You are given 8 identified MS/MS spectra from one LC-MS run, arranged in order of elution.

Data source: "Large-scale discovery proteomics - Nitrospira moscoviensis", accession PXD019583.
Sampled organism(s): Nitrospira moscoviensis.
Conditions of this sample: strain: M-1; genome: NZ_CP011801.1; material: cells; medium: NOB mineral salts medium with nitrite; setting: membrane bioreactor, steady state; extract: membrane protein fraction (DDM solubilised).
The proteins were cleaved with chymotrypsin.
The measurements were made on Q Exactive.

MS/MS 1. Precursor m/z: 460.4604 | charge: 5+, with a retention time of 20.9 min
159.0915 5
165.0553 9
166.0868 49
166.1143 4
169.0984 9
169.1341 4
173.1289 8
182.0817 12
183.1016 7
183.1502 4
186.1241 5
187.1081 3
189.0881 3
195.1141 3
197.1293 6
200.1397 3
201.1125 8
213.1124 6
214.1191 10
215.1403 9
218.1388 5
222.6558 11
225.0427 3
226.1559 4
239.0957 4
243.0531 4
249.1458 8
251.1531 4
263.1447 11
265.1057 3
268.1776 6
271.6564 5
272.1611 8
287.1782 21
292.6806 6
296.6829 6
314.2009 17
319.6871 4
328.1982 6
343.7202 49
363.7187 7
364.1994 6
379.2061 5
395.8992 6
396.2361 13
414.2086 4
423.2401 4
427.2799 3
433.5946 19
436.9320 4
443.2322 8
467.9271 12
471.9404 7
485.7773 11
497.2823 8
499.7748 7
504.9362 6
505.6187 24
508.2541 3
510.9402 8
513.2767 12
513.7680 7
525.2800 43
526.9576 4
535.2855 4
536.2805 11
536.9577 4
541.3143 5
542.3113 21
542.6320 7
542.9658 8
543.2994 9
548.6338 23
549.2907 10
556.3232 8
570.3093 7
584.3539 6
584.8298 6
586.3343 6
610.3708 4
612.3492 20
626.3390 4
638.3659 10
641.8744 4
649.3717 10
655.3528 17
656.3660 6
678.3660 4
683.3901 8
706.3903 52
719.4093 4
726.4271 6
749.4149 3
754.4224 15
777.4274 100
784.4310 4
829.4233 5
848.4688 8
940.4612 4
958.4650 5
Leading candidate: KRAGELETDAARAKDLERRL
Probability correct: 99%
Alternatives: none close
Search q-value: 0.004; Protein: OmpA-like domain-containing protein (NITMOv2_2507, A0A0K2GD97); Precursor neutral mass: 2297.266 Da
Identified fragments: 222.6558: y3^2, 263.1447: b5-17^2, 268.1776: b2-17, 271.6564: b5^2, 287.1782: y4^2, 319.6871: b6-17^2, 328.1982: b6^2, 343.7202: y5^2, 396.2361: b4-17, 414.2086: internal-RAGE, 427.2799: y3-17, 433.5946: y11^3, 471.9404: y12^3, 505.6187: y13^3, 525.2800: b5-17, 536.2805: b10^2, 542.3113: b5, 548.6338: y14^3, 556.3232: y4-17, 586.3343: y15^3, 638.3659: b6-17, 749.4149: b14^2, 784.4310: b7

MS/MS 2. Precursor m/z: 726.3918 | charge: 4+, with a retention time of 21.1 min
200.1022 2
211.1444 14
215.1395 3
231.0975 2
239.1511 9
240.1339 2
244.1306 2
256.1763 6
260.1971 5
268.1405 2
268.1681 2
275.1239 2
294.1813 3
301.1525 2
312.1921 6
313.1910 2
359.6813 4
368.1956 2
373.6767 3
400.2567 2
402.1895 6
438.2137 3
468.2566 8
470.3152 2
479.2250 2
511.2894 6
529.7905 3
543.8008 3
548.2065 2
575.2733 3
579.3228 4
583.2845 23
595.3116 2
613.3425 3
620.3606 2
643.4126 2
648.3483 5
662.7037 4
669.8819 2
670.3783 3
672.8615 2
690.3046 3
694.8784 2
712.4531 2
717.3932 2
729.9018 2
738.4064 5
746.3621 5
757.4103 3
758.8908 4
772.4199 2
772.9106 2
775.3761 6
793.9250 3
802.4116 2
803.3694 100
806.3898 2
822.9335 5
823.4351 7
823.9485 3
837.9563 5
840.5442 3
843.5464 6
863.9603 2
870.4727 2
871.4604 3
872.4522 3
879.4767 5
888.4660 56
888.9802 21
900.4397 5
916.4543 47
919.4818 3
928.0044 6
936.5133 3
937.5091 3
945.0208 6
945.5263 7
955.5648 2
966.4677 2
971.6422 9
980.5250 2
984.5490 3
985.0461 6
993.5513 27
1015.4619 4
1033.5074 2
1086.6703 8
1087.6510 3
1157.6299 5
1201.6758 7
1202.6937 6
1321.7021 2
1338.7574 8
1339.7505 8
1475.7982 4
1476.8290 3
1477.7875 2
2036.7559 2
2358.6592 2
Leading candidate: VRPDDYGIPITAQHHDDKTVRNIKL picked at isotope +1
Probability correct: 99%
Alternatives: none close
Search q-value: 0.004; Protein: Putative Nitrite oxidoreductase, alpha subunit (NITMOv2_4538, A0A0K2GJY5); Precursor neutral mass: 2901.538 Da (M+1 peak)
Identified fragments: 200.1022: internal-AQ, 211.1444: internal-IP, 215.1395: internal-IT, 239.1511: b2-17, 244.1306: internal-DK, 256.1763: b2, 260.1971: y2, 268.1681: internal-GIP, 275.1239: internal-HH, 294.1813: internal-PIT-18, 301.1525: internal-TAQ, 312.1921: internal-PIT, 373.6767: b6^2, 402.1895: b7^2, 438.2137: internal-TAQH, 468.2566: b4, 511.2894: internal-PITAQ, 583.2845: b5, 643.4126: y5, 648.3483: internal-PITAQH, 662.7037: y17^3, 669.8819: y11^2, 670.3783: y11^2 iso1, 729.9018: y12-17^2, 738.4064: y12^2, 775.3761: a7, 793.9250: y13-17^2, 803.3694: b7, 837.9563: y14^2, 843.5464: y7, 879.4767: y15-18^2, 888.4660: y15^2, 916.4543: b8, 936.5133: y16-17^2, 945.0208: y16^2, 945.5263: y16^2 iso1, 971.6422: y8, 984.5490: y17-18^2, 985.0461: y17-17^2, 993.5513: y17^2, 1086.6703: y9, 1201.6758: y10, 1321.7021: y11-17, 1338.7574: y11, 1339.7505: y11 iso1, 1475.7982: y12

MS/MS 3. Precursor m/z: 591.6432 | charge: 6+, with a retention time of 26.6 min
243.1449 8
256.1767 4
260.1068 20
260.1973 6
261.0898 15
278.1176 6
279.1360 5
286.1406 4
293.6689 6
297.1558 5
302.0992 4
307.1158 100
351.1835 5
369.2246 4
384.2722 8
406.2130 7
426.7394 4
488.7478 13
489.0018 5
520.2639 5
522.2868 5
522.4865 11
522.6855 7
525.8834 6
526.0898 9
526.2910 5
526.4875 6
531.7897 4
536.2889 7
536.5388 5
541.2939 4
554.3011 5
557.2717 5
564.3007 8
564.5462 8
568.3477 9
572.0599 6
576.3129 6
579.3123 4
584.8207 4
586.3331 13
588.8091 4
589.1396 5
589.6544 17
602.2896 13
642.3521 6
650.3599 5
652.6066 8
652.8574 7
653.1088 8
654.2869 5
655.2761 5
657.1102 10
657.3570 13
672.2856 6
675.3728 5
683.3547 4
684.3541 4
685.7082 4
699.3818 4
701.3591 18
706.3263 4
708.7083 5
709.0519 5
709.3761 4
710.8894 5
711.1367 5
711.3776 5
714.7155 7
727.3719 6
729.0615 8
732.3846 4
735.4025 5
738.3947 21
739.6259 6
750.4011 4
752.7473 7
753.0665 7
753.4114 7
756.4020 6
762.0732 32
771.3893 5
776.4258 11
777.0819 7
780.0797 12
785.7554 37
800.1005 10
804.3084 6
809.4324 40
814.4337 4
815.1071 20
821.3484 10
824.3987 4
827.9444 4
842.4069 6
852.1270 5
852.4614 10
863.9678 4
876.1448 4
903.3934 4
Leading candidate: RVKSDDLERKLETARQESAAAAKAVDDANKQM
Probability correct: 99%
Alternatives: none close
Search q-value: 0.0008; Protein: OmpA-like domain-containing protein (NITMOv2_2507, A0A0K2GD97); Precursor neutral mass: 3543.816 Da
Identified fragments: 256.1767: b2, 260.1068: y2-18, 261.0898: y2-17, 278.1176: y2, 286.1406: internal-AVD, 293.6689: b5^2, 302.0992: internal-DDA, 351.1835: b6^2, 384.2722: b3, 406.2130: y3, 541.2939: b9-18^2, 586.3331: b5, 588.8091: p-17^6, 683.3547: b6-18, 685.7082: b17^3, 701.3591: b6, 706.3263: y6, 714.7155: b18^3, 735.4025: b12^2, 738.3947: b19^3, 762.0732: b20^3, 785.7554: b21^3, 809.4324: b22^3, 821.3484: y7, 852.1270: b23^3, 852.4614: b23^3 iso1, 903.3934: y8-17

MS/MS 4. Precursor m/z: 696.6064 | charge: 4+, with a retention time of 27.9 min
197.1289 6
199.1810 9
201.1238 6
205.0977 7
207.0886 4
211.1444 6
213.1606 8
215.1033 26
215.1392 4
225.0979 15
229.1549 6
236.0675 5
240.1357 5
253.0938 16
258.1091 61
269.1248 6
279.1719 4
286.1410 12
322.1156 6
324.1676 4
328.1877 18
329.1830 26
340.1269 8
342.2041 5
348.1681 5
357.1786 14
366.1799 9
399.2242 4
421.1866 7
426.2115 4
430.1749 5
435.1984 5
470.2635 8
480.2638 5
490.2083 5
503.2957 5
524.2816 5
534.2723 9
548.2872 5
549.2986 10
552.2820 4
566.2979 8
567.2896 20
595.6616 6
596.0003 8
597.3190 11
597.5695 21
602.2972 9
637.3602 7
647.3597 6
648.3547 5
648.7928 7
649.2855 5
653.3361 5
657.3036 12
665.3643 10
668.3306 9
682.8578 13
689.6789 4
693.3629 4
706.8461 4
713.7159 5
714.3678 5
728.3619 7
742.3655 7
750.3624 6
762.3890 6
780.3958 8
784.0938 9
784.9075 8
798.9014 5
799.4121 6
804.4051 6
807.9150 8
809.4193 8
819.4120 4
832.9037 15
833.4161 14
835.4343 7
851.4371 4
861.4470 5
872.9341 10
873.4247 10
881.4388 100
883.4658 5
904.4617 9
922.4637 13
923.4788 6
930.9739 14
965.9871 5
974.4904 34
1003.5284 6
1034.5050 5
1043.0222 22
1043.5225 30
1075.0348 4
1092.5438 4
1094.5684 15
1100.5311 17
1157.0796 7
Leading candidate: AADVIIDHSVPGNENRPNYRDVALF picked at isotope +1
Probability correct: 99%
Alternatives: none close
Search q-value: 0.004; Protein: Plastocyanin-like domain-containing protein (NITMOv2_3660, A0A0K2GHG0); Precursor neutral mass: 2782.396 Da (M+1 peak)
Identified fragments: 258.1091: b3, 269.1248: internal-PGN, 279.1719: y2, 286.1410: internal-ADV, 322.1156: internal-DHS-18, 324.1676: internal-HSV, 328.1877: internal-DVI, 329.1830: a4, 340.1269: internal-DHS, 342.2041: internal-IID, 357.1786: b4, 366.1799: internal-IDH, 399.2242: internal-ADVI, 435.1984: internal-YRD, 470.2635: b5, 534.2723: internal-YRDV, 682.8578: y11^2, 804.4051: y13^2, 809.4193: y21^3, 832.9037: y14^2, 835.4343: b8, 872.9341: y15-17^2, 881.4388: y15^2, 883.4658: y7, 904.4617: y24^3, 922.4637: b9, 930.9739: y16^2, 965.9871: y17-17^2, 974.4904: y17^2, 1003.5284: b10-18, 1034.5050: y18-17^2, 1043.0222: y18^2, 1043.5225: y18^2 iso1, 1094.5684: y9, 1100.5311: y19^2, 1157.0796: y20^2

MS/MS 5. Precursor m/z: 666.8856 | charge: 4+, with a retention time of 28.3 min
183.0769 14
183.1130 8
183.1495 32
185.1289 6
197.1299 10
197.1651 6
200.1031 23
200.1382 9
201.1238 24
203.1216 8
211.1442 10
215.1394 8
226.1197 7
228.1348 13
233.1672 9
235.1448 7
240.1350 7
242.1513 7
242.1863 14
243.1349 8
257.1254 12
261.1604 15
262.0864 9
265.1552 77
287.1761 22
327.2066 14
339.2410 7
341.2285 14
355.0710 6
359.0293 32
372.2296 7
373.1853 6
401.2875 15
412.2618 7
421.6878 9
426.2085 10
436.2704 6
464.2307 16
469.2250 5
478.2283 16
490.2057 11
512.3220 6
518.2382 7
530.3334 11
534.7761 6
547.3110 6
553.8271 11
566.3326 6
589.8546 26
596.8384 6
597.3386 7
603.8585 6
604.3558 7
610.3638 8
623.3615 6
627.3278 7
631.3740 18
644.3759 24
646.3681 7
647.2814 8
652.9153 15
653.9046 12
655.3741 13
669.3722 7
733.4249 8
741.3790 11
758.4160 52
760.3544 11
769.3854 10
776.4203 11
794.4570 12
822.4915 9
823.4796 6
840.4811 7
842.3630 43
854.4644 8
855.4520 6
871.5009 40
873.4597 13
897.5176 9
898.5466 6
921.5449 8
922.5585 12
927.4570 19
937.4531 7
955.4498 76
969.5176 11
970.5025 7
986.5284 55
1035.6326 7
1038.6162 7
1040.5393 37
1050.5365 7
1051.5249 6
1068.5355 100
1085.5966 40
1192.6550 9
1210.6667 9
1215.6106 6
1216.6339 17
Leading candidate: IKALRPQIDKGNIMVDLNNERLL picked at isotope +1
Probability correct: 85%
Alternatives: none close
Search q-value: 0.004; Protein: Putative Outer membrane protein, OmpA/MotB family (NITMOv2_0198, A0A0K2G6R5); Precursor neutral mass: 2663.513 Da (M+1 peak)
Identified fragments: 242.1863: b2, 341.2285: internal-ALR, 401.2875: y3, 512.3220: y4-18, 530.3334: y4, 644.3759: y5, 758.4160: y6, 871.5009: y7, 986.5284: y8, 1035.6326: b9, 1085.5966: y9, 1216.6339: y10

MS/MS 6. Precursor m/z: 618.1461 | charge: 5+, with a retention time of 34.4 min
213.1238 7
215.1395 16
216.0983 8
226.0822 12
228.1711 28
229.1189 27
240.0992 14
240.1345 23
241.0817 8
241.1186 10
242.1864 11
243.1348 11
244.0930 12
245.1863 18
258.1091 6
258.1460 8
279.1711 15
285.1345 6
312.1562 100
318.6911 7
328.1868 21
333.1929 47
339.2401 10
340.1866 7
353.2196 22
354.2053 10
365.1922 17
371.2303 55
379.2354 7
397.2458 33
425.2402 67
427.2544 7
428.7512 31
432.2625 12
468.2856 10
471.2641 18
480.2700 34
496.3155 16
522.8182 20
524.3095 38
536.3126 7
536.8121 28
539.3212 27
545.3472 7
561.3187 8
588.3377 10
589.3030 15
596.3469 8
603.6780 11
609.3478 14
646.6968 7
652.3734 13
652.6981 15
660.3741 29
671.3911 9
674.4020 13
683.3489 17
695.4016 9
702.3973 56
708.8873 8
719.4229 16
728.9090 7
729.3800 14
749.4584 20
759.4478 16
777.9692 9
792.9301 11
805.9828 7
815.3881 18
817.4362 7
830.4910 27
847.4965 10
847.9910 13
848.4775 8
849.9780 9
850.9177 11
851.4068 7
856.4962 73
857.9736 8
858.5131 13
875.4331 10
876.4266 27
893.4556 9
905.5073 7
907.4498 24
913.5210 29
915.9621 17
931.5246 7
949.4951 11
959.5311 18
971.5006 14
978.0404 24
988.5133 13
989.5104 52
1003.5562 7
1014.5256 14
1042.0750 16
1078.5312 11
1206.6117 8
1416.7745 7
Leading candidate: KELPAPIKPRYLFGTNEQFPVDIVKW picked at isotope +1
Probability correct: 99%
Alternatives: none close
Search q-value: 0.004; Protein: Putative Nitrite oxidoreductase, cytochrome c containing membrane subunit (NITMOv2_3640, A0A0K2GHE3); Precursor neutral mass: 3085.694 Da (M+1 peak)
Identified fragments: 240.1345: b2-18, 241.1186: b2-17, 258.1460: b2, 312.1562: internal-PVD, 318.6911: b6^2, 328.1868: internal-VDI, 333.1929: y2, 339.2401: internal-PIK, 340.1866: internal-ELP, 353.2196: b3-18, 354.2053: b3-17, 371.2303: b3, 379.2354: internal-LPAP, 425.2402: internal-PVDI, 427.2544: internal-VDIV, 428.7512: y7^2, 432.2625: y3, 468.2856: b4, 524.3095: internal-PVDIV, 539.3212: b5, 545.3472: y4, 609.3478: b16^3, 660.3741: y5, 729.3800: y12-18^2, 749.4584: b7, 759.4478: y6, 805.9828: b14^2, 847.4965: b15-18^2, 847.9910: b15-17^2, 856.4962: y7, 913.5210: b16^2, 978.0404: b17^2, 1003.5562: y8, 1042.0750: b18^2

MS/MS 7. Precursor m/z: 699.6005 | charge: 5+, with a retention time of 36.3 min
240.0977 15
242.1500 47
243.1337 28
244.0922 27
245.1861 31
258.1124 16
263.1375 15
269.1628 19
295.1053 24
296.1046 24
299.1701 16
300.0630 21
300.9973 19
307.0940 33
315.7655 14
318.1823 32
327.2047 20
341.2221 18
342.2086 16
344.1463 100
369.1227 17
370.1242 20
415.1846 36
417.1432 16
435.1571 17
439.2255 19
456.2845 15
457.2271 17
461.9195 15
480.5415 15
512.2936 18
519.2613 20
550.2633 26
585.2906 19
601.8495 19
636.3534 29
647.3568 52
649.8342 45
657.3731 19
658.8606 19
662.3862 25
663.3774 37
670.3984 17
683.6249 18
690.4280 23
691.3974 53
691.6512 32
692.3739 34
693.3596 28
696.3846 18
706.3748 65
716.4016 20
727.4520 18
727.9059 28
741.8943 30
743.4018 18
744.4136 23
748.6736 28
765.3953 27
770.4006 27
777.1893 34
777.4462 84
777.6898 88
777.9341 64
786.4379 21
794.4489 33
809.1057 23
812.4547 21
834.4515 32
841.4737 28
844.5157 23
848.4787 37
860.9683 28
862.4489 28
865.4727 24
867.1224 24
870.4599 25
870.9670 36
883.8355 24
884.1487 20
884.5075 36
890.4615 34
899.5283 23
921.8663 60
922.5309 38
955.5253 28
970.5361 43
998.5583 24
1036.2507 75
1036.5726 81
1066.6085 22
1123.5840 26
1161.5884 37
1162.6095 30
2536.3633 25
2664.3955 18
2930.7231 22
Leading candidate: AKSMTKSQIADHLAGKAGITKKGVVQILDDLAAL picked at isotope +2
Probability correct: 85%
Alternatives: none close
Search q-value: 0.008; Protein: Viral histone-like protein (hupB, A0A0K2GIF8); Precursor neutral mass: 3492.966 Da (M+2 peak)
Identified fragments: 269.1628: b3-18, 519.2613: b5, 647.3568: b6, 649.8342: b12^2, 706.3748: b13^2, 741.8943: b14^2, 770.4006: b15^2, 834.4515: b16^2, 860.9683: b17-18^2, 862.4489: b8, 883.8355: b26^3, 1161.5884: b11

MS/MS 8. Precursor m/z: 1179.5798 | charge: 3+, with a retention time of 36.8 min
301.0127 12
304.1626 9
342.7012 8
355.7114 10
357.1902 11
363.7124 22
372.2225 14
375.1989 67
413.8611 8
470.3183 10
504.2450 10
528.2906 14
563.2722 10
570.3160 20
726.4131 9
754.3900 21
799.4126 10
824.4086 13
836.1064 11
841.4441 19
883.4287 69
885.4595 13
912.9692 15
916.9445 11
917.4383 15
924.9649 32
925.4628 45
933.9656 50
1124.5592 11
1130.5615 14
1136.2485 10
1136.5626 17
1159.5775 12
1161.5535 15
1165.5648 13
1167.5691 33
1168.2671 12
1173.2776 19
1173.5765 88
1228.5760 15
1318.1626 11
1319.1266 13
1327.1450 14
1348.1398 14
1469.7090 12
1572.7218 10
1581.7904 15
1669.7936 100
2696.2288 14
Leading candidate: EARGRRDGQALQNWLDAEQIVMDEIHEARE picked at isotope +1
Probability correct: 90%
Alternatives: none close
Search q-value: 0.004; Protein: DUF2934 domain-containing protein (NITMOv2_3827, A0A0K2GGZ9); Precursor neutral mass: 3535.718 Da (M+1 peak)
Identified fragments: 304.1626: y2, 357.1902: b3, 363.7124: b6^2, 375.1989: y3, 504.2450: y4, 570.3160: b5, 726.4131: b6, 754.3900: y6, 824.4086: b7-17, 841.4441: b7, 883.4287: y7, 924.9649: b16-18^2, 925.4628: b16-17^2, 933.9656: b16^2, 1173.5765: p-17^3, 1228.5760: y10, 1318.1626: b23-18^2, 1327.1450: b23^2, 1348.1398: y23^2, 1469.7090: y12, 1669.7936: y14